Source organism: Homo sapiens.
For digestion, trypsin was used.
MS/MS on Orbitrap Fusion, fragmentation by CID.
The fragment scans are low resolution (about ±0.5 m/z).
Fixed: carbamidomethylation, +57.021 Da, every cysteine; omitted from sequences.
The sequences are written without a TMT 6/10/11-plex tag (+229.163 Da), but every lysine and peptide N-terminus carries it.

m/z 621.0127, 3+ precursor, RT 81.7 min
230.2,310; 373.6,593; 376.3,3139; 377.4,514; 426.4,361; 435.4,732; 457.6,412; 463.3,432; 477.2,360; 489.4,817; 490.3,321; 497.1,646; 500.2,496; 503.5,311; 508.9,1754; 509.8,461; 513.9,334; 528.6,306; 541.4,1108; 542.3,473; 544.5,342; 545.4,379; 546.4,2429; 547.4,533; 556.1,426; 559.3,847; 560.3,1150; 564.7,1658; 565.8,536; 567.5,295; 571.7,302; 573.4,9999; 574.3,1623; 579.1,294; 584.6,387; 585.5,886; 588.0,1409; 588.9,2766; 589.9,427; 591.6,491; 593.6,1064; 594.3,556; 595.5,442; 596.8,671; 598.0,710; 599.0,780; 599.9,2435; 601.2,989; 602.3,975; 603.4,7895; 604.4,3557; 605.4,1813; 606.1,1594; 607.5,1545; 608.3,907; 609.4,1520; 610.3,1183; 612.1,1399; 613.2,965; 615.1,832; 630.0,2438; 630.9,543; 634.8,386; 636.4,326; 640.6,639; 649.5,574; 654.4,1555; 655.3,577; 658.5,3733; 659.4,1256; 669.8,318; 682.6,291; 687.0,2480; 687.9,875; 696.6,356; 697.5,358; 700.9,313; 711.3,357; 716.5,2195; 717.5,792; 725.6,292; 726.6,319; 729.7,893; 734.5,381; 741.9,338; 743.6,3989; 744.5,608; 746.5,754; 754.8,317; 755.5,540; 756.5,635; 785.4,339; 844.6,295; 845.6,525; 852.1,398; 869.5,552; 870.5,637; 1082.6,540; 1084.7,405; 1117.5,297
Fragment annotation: y1+ = 376.3; y2+ = 489.4; y3+ = 546.4; y4+ = 603.4; y5+ = 716.5; y6+ = 845.6; b3+ = 541.4; b4+ = 654.4; b5+ = 755.5; b6+ = 869.5; b7++ = 508.9; b8++ = 573.4; b9++ = 630.0; b10++ = 658.5; b11++ = 687.0; b12++ = 743.6; y4-H2O+ = 585.5; b4-H2O+ = 636.4; precursor-H2O+++ = 615.1; y1+ isotope = 377.4; y2+ isotope = 490.3; b3+ isotope = 542.3; y3+ isotope = 547.4; b4+ isotope = 655.3; y5+ isotope = 717.5
Shortlist:
#1 SHSITNM[+15.9949]EIGGLK | 99%
Calculated mass: 1860.0181 Da | Matched intensity: 47% | Bond coverage: 10 of 12 | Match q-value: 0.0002 | Source protein: Erbin (ERBIN, Q96RT1) | Neutral mass: 1860.016 Da | Residues whose order the peaks leave open: S1-S3